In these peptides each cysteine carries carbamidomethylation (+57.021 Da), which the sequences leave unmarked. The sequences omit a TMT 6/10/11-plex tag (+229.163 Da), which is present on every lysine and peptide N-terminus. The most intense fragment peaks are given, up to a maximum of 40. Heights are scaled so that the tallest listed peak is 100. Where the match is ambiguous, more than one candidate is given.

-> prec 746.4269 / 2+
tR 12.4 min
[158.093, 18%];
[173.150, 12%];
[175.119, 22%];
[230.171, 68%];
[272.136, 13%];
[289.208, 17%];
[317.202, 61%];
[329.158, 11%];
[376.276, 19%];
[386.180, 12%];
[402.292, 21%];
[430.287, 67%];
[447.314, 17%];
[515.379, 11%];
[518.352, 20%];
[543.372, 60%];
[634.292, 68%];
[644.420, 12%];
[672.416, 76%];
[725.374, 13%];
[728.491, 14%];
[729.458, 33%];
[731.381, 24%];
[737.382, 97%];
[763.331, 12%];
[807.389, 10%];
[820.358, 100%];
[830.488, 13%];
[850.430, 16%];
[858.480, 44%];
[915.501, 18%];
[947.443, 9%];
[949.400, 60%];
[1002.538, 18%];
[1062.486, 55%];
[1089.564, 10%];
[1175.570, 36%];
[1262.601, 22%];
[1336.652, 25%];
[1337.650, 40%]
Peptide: SASQAEAIEK, probability 0.50; or ISLTERCNLR at M+1, probability 0.10
Different peptides fit this precursor.
Observed mass: 1490.839 Da
Peak labels, assuming the first: y4-NH3+ = 672.42; whole tag = 230.17; b1+ = 317.20; y1+ = 376.28; a1+ = 289.21
Probably mixed in: SLLEGEGSSGGGGR/2 at m/z 746.38, with y1+ = 175.12; b2+ = 430.29; b3+ = 543.37; y8+ = 634.29; y9+ = 763.33; y10+ = 820.36; b6+ = 858.48; b7+ = 915.50; y11+ = 949.40; y12+ = 1062.49; b9+ = 1089.56; y13+ = 1175.57

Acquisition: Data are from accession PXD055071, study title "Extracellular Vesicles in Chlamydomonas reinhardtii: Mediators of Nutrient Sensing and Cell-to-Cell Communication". The analysed material came from Chlamydomonas reinhardtii. Experimental condition: material: extracellular vesicles from culture medium. The sample was digested using trypsin. Peptides were fragmented with HCD and the spectra were recorded on Orbitrap Fusion.